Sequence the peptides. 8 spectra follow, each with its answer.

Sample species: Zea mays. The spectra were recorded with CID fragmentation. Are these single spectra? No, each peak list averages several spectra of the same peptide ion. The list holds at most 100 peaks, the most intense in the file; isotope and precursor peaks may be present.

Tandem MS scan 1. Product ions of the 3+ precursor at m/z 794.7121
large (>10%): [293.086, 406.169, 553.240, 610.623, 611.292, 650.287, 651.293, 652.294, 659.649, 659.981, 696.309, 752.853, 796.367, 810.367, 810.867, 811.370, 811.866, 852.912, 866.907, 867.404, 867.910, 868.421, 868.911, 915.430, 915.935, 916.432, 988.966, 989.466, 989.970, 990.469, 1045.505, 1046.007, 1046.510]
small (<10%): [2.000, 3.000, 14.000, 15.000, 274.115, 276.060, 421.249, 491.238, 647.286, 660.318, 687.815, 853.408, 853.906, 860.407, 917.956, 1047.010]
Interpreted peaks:
  293.086 y2
  406.169 y3
  553.240 y4
  650.287 y5
  421.249 b4
  696.309 b13 2+
  752.853 b14 2+
  810.367 b15 2+
  866.907 b16 2+
  915.430 b17 2+
  988.966 b18 2+
  1045.505 b19 2+
  276.060 y2-NH3
  274.115 internal-LC(cam)
  651.293 y5 isotope
  652.294 y5 2nd isotope
  810.867 b15 2+ isotope
  811.370 b15 2+ 2nd isotope
  811.866 b15 2+ 3rd isotope
  867.404 b16 2+ isotope
  867.910 b16 2+ 2nd isotope
  868.421 b16 2+ 3rd isotope
  915.935 b17 2+ isotope
  916.432 b17 2+ 2nd isotope
  989.466 b18 2+ isotope
  989.970 b18 2+ 2nd isotope
  990.469 b18 2+ 3rd isotope
  1046.007 b19 2+ isotope
  1046.510 b19 2+ 2nd isotope
  1047.010 b19 2+ 3rd isotope
Sequences that fit:
- LHAVVDAC(cam)HSDSVLDLPFLC(cam)N, probability 0.90
Modifications: carbamidomethylation on C8 and carbamidomethylation on C20; Chemical formula: C103H160N28O33S2; Intensity explained: 85%

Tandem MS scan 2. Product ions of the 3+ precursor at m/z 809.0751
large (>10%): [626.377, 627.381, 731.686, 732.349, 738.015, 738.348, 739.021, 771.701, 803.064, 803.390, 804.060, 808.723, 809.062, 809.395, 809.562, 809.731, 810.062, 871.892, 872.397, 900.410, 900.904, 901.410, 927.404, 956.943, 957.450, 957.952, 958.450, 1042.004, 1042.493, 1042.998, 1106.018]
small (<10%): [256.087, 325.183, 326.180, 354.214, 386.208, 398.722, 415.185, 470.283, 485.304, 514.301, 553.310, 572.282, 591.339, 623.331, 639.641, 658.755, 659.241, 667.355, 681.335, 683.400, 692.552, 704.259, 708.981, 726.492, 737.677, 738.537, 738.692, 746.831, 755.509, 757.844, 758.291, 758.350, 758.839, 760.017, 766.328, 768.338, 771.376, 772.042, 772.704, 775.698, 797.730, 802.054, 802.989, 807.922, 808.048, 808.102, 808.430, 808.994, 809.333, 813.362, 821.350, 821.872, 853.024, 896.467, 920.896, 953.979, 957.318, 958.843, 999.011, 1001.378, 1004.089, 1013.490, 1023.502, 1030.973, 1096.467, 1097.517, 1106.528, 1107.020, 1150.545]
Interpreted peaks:
  871.892 y16 2+
  900.410 y17 2+
  956.943 y18 2+
  1013.490 y19 2+
  1042.004 y20 2+
  1106.018 y21 2+
  737.677 y21 3+
  771.376 y22 3+
  626.377 b6
  683.400 b7
  667.355 b13 2+
  1097.517 b21 2+
  325.183 b3-H2O
  803.064 parent-H2O 3+
  803.390 parent-NH3 3+
  809.062 parent 3+
  771.701 y22 3+ isotope
  772.042 y22 3+ 2nd isotope
  809.395 parent 3+ isotope
  809.731 parent 3+ 2nd isotope
  810.062 parent 3+ 3rd isotope
  872.397 y16 2+ isotope
  900.904 y17 2+ isotope
  901.410 y17 2+ 2nd isotope
  957.450 y18 2+ isotope
  957.952 y18 2+ 2nd isotope
  958.450 y18 2+ 3rd isotope
  1042.493 y20 2+ isotope
  1042.998 y20 2+ 2nd isotope
  1106.528 y21 2+ isotope
  1107.020 y21 2+ 2nd isotope
Sequences that fit:
- LTQGILGTQNIHGPGGEIDEYGR, probability 0.90
Modifications: none; Chemical formula: C104H165N31O36; Intensity explained: 59%

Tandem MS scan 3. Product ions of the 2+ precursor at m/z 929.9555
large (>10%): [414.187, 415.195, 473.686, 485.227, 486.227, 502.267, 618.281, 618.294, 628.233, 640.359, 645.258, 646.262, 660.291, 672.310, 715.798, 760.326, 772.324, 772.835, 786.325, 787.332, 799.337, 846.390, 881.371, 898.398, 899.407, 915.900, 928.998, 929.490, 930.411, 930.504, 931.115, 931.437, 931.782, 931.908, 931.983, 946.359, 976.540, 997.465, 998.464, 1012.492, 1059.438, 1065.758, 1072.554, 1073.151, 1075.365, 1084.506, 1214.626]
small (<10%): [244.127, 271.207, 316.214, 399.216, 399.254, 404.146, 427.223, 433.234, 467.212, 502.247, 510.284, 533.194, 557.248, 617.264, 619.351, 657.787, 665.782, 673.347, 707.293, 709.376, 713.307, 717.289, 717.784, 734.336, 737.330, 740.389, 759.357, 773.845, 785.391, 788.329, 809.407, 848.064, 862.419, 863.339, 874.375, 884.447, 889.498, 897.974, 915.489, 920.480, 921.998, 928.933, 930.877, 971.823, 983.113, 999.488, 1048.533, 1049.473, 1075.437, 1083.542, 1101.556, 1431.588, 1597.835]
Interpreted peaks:
  316.214 y3
  862.419 y8
  1214.626 y12
  414.187 b4
  485.227 b5
  645.258 b6
  799.337 b8
  898.398 b9
  997.465 b10
  1084.506 b11
  467.212 b5-H2O
  628.233 b6-NH3
  881.371 b9-NH3
  617.264 a6
  415.195 b4 isotope
  646.262 b6 isotope
  998.464 b10 isotope
Sequences that fit:
- NVEAAC(cam)PGVVSC(cam)ADILAL, probability 0.90
Modifications: carbamidomethylation on C6 and carbamidomethylation on C12; Chemical formula: C78H131N21O27S2; Intensity explained: 31%

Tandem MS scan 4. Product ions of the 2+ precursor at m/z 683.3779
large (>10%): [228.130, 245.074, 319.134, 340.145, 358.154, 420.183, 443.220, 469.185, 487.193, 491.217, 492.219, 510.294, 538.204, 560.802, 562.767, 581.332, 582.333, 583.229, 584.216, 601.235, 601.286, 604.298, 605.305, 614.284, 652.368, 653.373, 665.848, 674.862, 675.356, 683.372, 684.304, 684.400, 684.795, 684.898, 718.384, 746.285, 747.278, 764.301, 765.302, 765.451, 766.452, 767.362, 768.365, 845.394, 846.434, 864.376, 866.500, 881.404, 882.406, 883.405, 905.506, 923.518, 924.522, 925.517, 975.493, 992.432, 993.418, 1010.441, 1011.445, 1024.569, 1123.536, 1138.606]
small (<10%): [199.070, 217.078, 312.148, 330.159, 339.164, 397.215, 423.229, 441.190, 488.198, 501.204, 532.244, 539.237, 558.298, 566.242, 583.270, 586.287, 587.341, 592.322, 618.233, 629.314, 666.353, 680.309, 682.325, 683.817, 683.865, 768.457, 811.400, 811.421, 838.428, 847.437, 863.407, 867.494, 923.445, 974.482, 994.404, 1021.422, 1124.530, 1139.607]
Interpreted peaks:
  397.215 y3
  510.294 y4
  581.332 y5
  652.368 y6
  765.451 y7
  866.500 y8
  923.518 y9
  1024.569 y10
  1138.606 y11
  228.130 b2
  443.220 b4
  601.286 b6
  905.506 y9-H2O
  560.802 y11-H2O 2+
  583.270 b6-H2O
  838.428 b9-H2O
  674.862 parent-NH3 2+
  683.372 parent 2+
  582.333 y5 isotope
  653.373 y6 isotope
  675.356 parent-NH3 2+ isotope
  683.865 parent 2+ isotope
  766.452 y7 isotope
  867.494 y8 isotope
  924.522 y9 isotope
  925.517 y9 2nd isotope
  1139.607 y11 isotope
Sequences that fit:
- LNNTGTLAALLQH, probability 0.99
Modifications: none; Chemical formula: C59H100N18O19; Intensity explained: 28%

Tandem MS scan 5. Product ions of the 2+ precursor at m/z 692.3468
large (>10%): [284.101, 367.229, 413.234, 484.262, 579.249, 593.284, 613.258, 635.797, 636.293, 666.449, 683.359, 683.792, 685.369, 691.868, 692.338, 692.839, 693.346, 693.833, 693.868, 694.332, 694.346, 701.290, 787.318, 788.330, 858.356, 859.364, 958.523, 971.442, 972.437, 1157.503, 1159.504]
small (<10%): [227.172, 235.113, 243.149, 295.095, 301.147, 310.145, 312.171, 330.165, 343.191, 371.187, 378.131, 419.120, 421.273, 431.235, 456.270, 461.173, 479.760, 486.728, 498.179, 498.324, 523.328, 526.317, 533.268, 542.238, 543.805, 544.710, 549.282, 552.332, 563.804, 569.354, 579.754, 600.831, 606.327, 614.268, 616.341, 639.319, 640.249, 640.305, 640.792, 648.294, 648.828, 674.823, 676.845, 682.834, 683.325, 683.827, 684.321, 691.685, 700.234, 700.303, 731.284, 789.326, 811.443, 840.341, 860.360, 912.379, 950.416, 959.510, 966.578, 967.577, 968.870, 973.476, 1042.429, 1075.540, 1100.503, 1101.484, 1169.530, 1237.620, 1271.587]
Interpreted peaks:
  312.171 y2
  613.258 y5
  700.303 y6
  787.318 y7
  858.356 y8
  971.442 y9
  1100.503 y10
  1157.503 y11
  579.249 y11 2+
  635.797 y12 2+
  227.172 b2
  413.234 b4
  526.317 b5
  840.341 y8-H2O
  542.238 y10-NH3 2+
  498.324 a5
  683.325 parent-H2O 2+
  692.338 parent 2+
  371.187 internal-GELA
  579.754 y11 2+ isotope
  614.268 y5 isotope
  636.293 y12 2+ isotope
  683.827 parent-H2O 2+ isotope
  684.321 parent-H2O 2+ 2nd isotope
  692.839 parent 2+ isotope
  693.346 parent 2+ 2nd isotope
  788.330 y7 isotope
  789.326 y7 2nd isotope
  859.364 y8 isotope
  860.360 y8 2nd isotope
  972.437 y9 isotope
Sequences that fit:
- LLGELASSGDEHR, probability 0.99
Modifications: none; Chemical formula: C57H94N18O22; Intensity explained: 50%

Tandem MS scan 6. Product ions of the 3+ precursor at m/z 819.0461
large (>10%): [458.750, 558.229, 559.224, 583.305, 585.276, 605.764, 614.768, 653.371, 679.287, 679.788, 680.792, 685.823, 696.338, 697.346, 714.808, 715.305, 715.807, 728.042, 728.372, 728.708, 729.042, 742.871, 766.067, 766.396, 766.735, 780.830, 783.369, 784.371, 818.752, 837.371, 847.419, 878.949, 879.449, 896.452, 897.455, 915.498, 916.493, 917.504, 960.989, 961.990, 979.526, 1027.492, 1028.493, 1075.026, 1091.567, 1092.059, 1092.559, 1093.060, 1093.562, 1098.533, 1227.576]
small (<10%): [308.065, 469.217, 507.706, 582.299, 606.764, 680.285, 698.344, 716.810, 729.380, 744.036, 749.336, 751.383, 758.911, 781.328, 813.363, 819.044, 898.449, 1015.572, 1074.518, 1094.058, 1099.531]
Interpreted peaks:
  469.217 y3
  582.299 y4
  696.338 y5
  783.369 y6
  896.452 y7
  1027.492 y8
  1098.533 y9
  1227.576 y10
  1074.518 y20 2+
  308.065 b2
  507.706 b10 2+
  558.229 b11 2+
  614.768 b12 2+
  679.287 b13 2+
  714.808 b14 2+
  605.764 b12-H2O 2+
  813.363 parent-NH3 3+
  819.044 parent 3+
  679.788 b13 2+ isotope
  680.285 b13 2+ 2nd isotope
  697.346 y5 isotope
  698.344 y5 2nd isotope
  715.305 b14 2+ isotope
  715.807 b14 2+ 2nd isotope
  784.371 y6 isotope
  897.455 y7 isotope
  898.449 y7 2nd isotope
  1028.493 y8 isotope
  1075.026 y20 2+ isotope
  1099.531 y9 isotope
Sequences that fit:
- M(ox)C(cam)PGVHSASATIEAMLSNLMYR, probability 0.99
Modifications: oxidation on M1 and carbamidomethylation on C2; Chemical formula: C102H167N29O33S4; Intensity explained: 41%; From protein: indole-2-monooxygenase (CYP71C4, Q43257); Position in protein: 480-501; Protein's organism: Zea mays

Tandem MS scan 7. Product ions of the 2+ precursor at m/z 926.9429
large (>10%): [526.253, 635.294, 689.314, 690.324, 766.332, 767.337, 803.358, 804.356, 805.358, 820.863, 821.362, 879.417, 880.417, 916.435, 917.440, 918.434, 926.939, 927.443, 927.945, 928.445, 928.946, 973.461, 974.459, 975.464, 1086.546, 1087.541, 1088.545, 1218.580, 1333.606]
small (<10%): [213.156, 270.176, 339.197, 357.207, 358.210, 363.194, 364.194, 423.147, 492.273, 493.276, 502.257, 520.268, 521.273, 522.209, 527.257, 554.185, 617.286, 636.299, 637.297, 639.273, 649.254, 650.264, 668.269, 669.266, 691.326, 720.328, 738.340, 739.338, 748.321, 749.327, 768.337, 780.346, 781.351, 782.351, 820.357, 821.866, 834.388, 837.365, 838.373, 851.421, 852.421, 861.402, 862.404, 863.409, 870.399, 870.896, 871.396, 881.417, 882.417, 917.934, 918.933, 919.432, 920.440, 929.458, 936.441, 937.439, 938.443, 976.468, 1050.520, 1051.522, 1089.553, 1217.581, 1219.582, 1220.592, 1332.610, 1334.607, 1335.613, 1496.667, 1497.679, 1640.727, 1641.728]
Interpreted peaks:
  363.194 y3
  526.253 y4
  689.314 y5
  804.356 y6
  917.440 y7
  974.459 y8
  1087.541 y9
  1218.580 y10
  1333.606 y11
  1496.667 y12
  1640.727 y14
  820.863 y14 2+
  870.399 y15 2+
  213.156 b2
  270.176 b3
  357.207 b4
  520.268 b5
  635.294 b6
  766.332 b7
  879.417 b8
  936.441 b9
  339.197 b4-H2O
  502.257 b5-H2O
  617.286 b6-H2O
  748.321 b7-H2O
  861.402 b8-H2O
  492.273 a5
  738.340 a7
  851.421 a8
  918.434 parent-NH3 2+
  926.939 parent 2+
  423.147 internal-GSYD
  364.194 y3 isotope
  493.276 a5 isotope
  521.273 b5 isotope
  527.257 y4 isotope
  636.299 b6 isotope
  637.297 b6 2nd isotope
  739.338 a7 isotope
  767.337 b7 isotope
  768.337 b7 2nd isotope
  805.358 y6 isotope
  821.362 y14 2+ isotope
  821.866 y14 2+ 2nd isotope
  852.421 a8 isotope
  870.896 y15 2+ isotope
  871.396 y15 2+ 2nd isotope
  880.417 b8 isotope
  881.417 b8 2nd isotope
  882.417 b8 3rd isotope
  918.933 parent-NH3 2+ isotope
  919.432 parent-NH3 2+ 2nd isotope
  927.443 parent 2+ isotope
  927.945 parent 2+ 2nd isotope
  928.445 parent 2+ 3rd isotope
  937.439 b9 isotope
  938.443 b9 2nd isotope
  975.464 y8 isotope
  976.468 y8 2nd isotope
  1088.545 y9 isotope
  1089.553 y9 2nd isotope
  1219.582 y10 isotope
  1220.592 y10 2nd isotope
  1334.607 y11 isotope
  1335.613 y11 2nd isotope
  1497.679 y12 isotope
  1641.728 y14 isotope
Sequences that fit:
- LVGSYDMLGLN(deam)YYTSR, probability 0.99
Modifications: deamidation on N11; Chemical formula: C83H125N19O27S; Intensity explained: 78%

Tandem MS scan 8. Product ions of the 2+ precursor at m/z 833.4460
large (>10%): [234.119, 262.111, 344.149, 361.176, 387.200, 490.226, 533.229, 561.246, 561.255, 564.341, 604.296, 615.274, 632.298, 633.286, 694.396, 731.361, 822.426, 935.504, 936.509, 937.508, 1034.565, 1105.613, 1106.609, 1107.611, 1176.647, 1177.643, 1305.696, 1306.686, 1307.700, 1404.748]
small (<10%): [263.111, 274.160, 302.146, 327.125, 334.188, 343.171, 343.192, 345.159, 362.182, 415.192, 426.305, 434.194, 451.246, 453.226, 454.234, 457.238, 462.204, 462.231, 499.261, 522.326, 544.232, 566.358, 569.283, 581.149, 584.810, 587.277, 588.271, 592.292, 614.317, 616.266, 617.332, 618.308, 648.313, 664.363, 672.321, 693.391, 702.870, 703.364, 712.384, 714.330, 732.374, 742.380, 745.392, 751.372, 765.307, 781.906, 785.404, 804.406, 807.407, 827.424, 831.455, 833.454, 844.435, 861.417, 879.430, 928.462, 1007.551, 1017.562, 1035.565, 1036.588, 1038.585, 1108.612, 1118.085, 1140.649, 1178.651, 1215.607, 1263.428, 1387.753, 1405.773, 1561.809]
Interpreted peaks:
  451.246 y3
  564.341 y4
  693.391 y5
  822.426 y6
  935.504 y7
  1034.565 y8
  1105.613 y9
  1176.647 y10
  1305.696 y11
  1404.748 y12
  702.870 y12 2+
  262.111 b2
  361.176 b3
  490.226 b4
  561.255 b5
  632.298 b6
  731.361 b7
  844.435 b8
  1215.607 b11
  804.406 y6-H2O
  1017.562 y8-NH3
  1387.753 y12-NH3
  343.171 b3-H2O
  344.149 b3-NH3
  544.232 b5-NH3
  615.274 b6-NH3
  714.330 b7-NH3
  827.424 b8-NH3
  234.119 a2
  462.231 a4
  604.296 a6
  703.364 a7
  263.111 b2 isotope
  345.159 b3-NH3 isotope
  732.374 b7 isotope
  936.509 y7 isotope
  937.508 y7 2nd isotope
  1035.565 y8 isotope
  1106.609 y9 isotope
  1107.611 y9 2nd isotope
  1108.612 y9 3rd isotope
  1177.643 y10 isotope
  1178.651 y10 2nd isotope
  1306.686 y11 isotope
  1307.700 y11 2nd isotope
  1405.773 y12 isotope
Sequences that fit:
- NFVEAAVIEEILYR, probability 0.99
Modifications: none; Chemical formula: C77H120N18O23; Intensity explained: 71%